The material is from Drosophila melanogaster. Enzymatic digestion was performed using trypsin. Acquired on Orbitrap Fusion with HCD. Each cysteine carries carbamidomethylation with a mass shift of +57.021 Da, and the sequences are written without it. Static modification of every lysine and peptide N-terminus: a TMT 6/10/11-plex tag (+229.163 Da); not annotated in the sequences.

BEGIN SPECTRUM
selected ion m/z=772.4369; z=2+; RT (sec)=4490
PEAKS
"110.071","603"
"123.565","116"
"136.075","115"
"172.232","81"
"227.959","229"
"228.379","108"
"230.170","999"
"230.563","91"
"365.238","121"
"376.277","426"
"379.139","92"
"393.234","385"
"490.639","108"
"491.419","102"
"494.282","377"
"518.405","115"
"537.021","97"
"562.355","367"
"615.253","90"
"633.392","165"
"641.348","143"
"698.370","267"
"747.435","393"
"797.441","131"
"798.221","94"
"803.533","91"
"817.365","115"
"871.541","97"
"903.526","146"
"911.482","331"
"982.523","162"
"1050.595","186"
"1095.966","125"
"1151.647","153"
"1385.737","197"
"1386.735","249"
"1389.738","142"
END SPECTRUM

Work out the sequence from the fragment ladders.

Neutral mass 1542.859 Da (precursor m/z 772.4369, 2+).

y ions read from the C-terminal end; the starting point is water plus a proton (19.018):
y1 376.277: +357.259 = K(+229.16)
y2 562.355: +186.078 = W
y3 633.392: +71.037 = A
y4 747.435: +114.043 = N
y? 903.526: +156.091 = a mass that would fit R, or G + V
y? 1050.595: +147.069 = F
y? 1151.647: +101.052 = T
Taking the last y ion from MH+ leaves 392.22 = Y with the terminal +229.16

b ladder from the N-terminus, baseline proton = 1.007:
b1 393.234: +392.227 = Y with the terminal +229.16
b2 494.282: +101.048 = T
b3 641.348: +147.066 = F
b4 698.370: +57.022 = G
b5 797.441: +99.071 = V
b6 911.482: +114.041 = N
b7 982.523: +71.041 = A
Interval from the last b ion to the full peptide (MH+ less H2O): 543.33 = a mass that would fit K(+229.16) + W

Assigned peptide YTFGVNAWK, theoretical mass 1542.860 Da.

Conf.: 0.99
Assignments: 376.277 [y1], 562.355 [y2], 633.392 [y3], 747.435 [y4], 903.526 [y6], 1050.595 [y7], 1151.647 [y8], 393.234 [b1], 494.282 [b2], 641.348 [b3], 698.370 [b4], 797.441 [b5], 911.482 [b6], 982.523 [b7], 365.238 [a1], 136.075 [imm. Y], 230.170 [intact tag]